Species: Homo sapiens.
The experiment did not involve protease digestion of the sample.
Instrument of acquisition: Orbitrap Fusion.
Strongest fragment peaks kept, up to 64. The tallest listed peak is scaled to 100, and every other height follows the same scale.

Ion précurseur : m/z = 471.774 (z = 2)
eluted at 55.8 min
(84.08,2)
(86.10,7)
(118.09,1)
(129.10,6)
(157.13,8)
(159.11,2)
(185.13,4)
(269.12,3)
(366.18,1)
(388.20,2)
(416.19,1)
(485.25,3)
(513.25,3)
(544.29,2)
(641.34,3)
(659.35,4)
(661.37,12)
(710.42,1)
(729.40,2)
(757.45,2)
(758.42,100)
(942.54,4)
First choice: ALPPGNFKV
Estimated confidence: 0.90
Calculated mass: 941.5335 Da | Protein match: Copper-transporting ATPase 2 (ATP7B, P35670) | Protein positions: 317-325 | Species: Homo sapiens
Peak assignments:
(84.08,2) <K-NH3 immonium>
(86.10,7) <L/I immonium>
(118.09,1) <y1>
(129.10,6) <none>
(157.13,8) <a2>
(159.11,2) <none>
(185.13,4) <b2>
(269.12,3) <internal-PGN>
(366.18,1) <internal-PPGN>
(388.20,2) <none>
(416.19,1) <internal-PGNF>
(485.25,3) <none>
(513.25,3) <internal-PPGNF>
(544.29,2) <internal-PGNFK>
(641.34,3) <internal-PPGNFK>
(659.35,4) <none>
(661.37,12) <y6>
(710.42,1) <none>
(729.40,2) <none>
(757.45,2) <none>
(758.42,100) <y7>
(942.54,4) <precursor>